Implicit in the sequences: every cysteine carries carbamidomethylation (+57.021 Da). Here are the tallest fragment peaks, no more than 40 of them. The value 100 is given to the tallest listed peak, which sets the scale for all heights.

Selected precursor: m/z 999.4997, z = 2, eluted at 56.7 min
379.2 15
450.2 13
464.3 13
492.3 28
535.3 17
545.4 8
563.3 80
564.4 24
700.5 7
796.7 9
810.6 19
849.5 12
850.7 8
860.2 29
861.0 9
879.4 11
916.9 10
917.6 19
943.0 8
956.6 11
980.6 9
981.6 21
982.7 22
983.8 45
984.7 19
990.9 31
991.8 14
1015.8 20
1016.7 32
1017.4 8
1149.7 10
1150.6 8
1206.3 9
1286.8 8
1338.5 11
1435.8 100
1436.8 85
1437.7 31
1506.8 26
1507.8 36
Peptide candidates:
  LGAHLAPGTTVMHEGFVNF (confidence 99%)
Modified residues: none
Bonds covered: 8 of 18
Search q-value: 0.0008
Precursor neutral mass: 1996.985 Da
Order not fixed by the main ion series: G2-L5, G8-V11, E14-V17, N18-F19
Explained peaks:
379.2 → y3 or b4
464.3 → a5
492.3 → b5
535.3 → a6
545.4 → b6-H2O
563.3 → b6
564.4 → b6 13C
700.5 → b8-NH3
810.6 → y15 2+ or b16 2+
849.5 → y7
850.7 → y7 13C
860.2 → b17 2+
943.0 → y18 2+
980.6 → y8
990.9 → precursor-H2O 2+
1149.7 → b12
1150.6 → b12 13C
1286.8 → b13
1338.5 → y12
1435.8 → y13
1436.8 → y13 13C
1506.8 → y14

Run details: This one is from Cutibacterium granulosum DSM 20700. Digestion enzyme: trypsin. The instrument was Orbitrap Fusion Lumos, and the fragmentation method was CID. Fragment masses are of low resolution, good to about 0.5 m/z.